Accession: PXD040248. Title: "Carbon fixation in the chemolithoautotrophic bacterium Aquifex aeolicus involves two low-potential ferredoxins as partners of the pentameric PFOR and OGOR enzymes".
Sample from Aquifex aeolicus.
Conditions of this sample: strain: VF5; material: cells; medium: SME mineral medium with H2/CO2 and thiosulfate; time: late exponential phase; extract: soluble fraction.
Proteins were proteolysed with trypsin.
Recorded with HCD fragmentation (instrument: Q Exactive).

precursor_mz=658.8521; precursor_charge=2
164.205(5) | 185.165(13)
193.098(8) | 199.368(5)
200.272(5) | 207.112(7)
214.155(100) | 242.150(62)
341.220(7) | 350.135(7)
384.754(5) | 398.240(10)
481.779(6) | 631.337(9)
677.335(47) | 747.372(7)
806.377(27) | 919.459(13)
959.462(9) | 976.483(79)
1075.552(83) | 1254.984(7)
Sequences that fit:
  [+57.0215]-ALVGLEPYNQR (medium)
Measured neutral mass: 1315.690 Da
What each peak is:
214.155: a2
242.150: b2
341.220: b3
398.240: b4
677.335: y5
806.377: y6
919.459: y7
959.462: y8-17
976.483: y8
1075.552: y9